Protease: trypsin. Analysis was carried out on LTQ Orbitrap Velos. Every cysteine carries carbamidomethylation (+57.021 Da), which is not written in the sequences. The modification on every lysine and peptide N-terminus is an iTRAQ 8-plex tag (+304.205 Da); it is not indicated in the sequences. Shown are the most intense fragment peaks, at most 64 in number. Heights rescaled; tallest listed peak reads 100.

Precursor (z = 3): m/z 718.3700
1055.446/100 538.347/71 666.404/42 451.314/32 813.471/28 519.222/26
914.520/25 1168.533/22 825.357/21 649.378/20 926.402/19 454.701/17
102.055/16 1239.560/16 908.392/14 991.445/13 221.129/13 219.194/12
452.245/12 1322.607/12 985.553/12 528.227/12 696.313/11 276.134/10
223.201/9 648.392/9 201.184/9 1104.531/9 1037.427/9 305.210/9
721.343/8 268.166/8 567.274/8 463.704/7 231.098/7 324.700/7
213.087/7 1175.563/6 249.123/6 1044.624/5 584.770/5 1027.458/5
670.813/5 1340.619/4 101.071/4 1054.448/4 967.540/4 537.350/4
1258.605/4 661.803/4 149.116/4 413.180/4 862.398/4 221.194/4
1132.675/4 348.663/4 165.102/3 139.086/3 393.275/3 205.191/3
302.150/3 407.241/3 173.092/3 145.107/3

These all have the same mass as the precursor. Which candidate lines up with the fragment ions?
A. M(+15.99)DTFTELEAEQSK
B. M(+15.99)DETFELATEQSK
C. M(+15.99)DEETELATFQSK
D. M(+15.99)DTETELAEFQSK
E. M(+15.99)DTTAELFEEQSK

C, i.e. M(+15.99)DEETELATFQSK.

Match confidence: high
Fragment assignments:
101.071 imm Q
102.055 imm E
173.092 int. AT
213.087 int. ET-H2O
221.129 int. TF-CO
231.098 int. ET
249.123 int. TF
276.134 int. FQ
305.210 whole tag
324.700 y3-H2O²⁺
407.241 y4²⁺
451.314 y1
452.245 b1
538.347 y2
567.274 b2
648.392 y3-H2O
649.378 y3-NH3
666.404 y3
696.313 b3
813.471 y4
825.357 b4
908.392 b5-H2O
914.520 y5
926.402 b5
967.540 y6-H2O
985.553 y6
991.445 b6-CH4SO
1037.427 b6-H2O
1055.446 b6
1104.531 b7-CH4SO
1168.533 b7
1175.563 b8-CH4SO
1239.560 b8
1322.607 b9-H2O
1340.619 b9